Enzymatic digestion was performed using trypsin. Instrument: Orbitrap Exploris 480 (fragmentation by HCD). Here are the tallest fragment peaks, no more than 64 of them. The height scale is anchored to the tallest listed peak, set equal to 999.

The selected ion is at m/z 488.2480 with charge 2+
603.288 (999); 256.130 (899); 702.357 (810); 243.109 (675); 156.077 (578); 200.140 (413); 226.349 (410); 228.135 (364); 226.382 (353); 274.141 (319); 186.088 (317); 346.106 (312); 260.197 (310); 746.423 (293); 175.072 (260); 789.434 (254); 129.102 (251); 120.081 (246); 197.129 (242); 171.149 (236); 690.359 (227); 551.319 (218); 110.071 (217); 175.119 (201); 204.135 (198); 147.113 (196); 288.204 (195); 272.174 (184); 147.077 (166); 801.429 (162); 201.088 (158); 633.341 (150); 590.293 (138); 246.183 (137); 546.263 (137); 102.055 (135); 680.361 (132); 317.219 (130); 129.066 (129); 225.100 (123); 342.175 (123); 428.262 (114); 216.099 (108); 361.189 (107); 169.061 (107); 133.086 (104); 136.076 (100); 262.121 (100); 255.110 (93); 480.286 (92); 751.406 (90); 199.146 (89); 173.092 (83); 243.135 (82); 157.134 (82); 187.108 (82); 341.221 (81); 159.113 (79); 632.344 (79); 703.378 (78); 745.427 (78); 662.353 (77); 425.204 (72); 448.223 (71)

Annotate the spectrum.
156.077 -> y1, 243.109 -> y2, 342.175 -> y3, 546.263 -> y5, 603.288 -> y6, 702.357 -> y7, 801.429 -> y8, 175.072 -> b2, 274.141 -> b3, 225.100 -> y2-H2O, 256.130 -> b3-H2O, 147.077 -> a2, 159.113 -> internal SV-CO, 171.149 -> internal VV-CO, 187.108 -> internal SV, 199.146 -> internal VV, 262.121 -> internal GGF, 361.189 -> internal VGGF, 110.071 -> immonium H, 120.081 -> immonium F

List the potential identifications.
SSVVGGFVSH
Probability correct: 0.99
Alternatives: none close

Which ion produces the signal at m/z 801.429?
Ion y8 is the peak at m/z 801.429: the last 8 residues (VVGGFVSH), charge 1+.